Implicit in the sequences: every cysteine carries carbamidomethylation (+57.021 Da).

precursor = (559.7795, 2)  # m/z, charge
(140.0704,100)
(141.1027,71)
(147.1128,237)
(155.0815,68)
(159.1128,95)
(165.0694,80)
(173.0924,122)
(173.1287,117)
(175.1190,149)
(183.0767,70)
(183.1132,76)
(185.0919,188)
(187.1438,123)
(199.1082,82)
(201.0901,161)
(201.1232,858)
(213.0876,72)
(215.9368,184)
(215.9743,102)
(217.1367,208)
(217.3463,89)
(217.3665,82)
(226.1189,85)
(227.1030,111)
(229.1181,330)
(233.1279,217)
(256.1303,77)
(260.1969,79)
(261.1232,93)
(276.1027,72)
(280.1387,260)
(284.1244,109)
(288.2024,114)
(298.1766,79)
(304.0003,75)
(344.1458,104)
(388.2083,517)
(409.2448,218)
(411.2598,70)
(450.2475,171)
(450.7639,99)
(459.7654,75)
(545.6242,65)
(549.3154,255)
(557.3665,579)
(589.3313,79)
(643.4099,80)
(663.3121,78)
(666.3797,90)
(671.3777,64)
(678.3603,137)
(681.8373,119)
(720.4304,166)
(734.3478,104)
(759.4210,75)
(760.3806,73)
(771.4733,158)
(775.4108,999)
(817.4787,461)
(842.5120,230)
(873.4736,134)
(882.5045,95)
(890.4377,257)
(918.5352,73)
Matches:
1. DLDPEVFQR (confident, 99%)
Modifications: none; Error: +3.6 ppm; Explained intensity: 35%; Bond coverage: 6 of 8; Taxon: Bos taurus; Precursor neutral mass: 1117.544 Da; Stretches of unproven order: D1-L2, F7-Q8
Annotated peaks: 175.1190 is y1+, 201.1232 is a2+, 229.1181 is b2+, 344.1458 is b3+, 388.2083 is y6++, 450.2475 is y3+, 549.3154 is y4+, 678.3603 is y5+, 775.4108 is y6+, 890.4377 is y7+
Probably co-isolated: EATPYPSLIK, charge 2, m/z 559.81; its peaks: 147.1128 is y1+, 260.1969 is y2+, 557.3665 is y5+, 720.4304 is y6+, 817.4787 is y7+, 918.5352 is y8+

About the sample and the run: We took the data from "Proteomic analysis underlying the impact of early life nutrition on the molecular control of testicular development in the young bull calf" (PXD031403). The sample was prepared from Bos taurus. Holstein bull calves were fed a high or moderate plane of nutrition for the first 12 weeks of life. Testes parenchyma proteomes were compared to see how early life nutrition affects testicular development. Experimental condition: material: testes parenchyma. Digested with trypsin. Recorded with HCD fragmentation (instrument: Q Exactive).